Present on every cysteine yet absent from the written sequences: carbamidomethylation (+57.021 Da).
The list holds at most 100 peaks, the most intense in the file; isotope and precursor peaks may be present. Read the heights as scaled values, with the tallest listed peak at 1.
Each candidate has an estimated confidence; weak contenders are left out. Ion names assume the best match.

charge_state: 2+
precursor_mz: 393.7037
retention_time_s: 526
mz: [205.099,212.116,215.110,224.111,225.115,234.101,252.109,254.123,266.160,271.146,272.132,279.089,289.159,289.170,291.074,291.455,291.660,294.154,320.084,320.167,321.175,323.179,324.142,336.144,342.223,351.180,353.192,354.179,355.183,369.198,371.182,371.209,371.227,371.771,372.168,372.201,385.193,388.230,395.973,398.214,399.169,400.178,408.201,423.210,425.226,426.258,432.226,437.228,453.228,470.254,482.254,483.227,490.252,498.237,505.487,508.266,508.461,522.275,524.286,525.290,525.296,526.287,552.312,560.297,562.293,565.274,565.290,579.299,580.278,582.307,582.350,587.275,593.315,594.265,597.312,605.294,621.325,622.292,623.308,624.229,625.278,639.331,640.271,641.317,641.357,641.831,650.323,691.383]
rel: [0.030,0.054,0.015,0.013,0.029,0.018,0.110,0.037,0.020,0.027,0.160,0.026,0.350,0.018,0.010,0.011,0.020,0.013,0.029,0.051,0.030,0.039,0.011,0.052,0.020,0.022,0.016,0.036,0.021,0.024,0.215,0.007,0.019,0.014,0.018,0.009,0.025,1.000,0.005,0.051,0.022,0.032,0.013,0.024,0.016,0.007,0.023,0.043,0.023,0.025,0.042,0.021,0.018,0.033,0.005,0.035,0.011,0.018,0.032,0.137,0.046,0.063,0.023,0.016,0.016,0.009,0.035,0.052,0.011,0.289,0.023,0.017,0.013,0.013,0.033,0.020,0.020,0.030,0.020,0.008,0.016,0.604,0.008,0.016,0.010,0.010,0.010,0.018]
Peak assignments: 289.159 [y3 +GGR] | 388.230 [y4 +V] | 525.290 [y5 +H] | 582.307 [y6 +G] | 291.660 [y6²⁺] | 639.331 [y7 +G] | 320.167 [y7²⁺] | 205.099 [b2 +FG] | 399.169 [b4 +GH] | 498.237 [b5 +V] | 215.110 [y2-NH3] | 272.132 [y3-NH3] | 371.209 [y4-NH3] | 508.266 [y5-NH3] | 565.290 [y6-NH3] | 371.182 [a4] | 385.193 [p-NH3²⁺] | 252.109 [internal-GGH] | 294.154 [internal-GHV] | 351.180 [internal-GGHV]
Putative IDs:
1. FGGHVGGR, 98%
Modified residues: none
Elemental formula: C34H51N13O9
Mass error: -0.5 ppm
Matched intensity: 68%
Cleavages seen: 5 of 7
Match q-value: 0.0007
Order not shown by the fragments: G6-R8

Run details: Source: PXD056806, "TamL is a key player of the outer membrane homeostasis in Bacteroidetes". Derived from Flavobacterium johnsoniae. Sample conditions: medium: CYE medium. The digestion used trypsin. The experiment used timsTOF Pro as its mass spectrometer.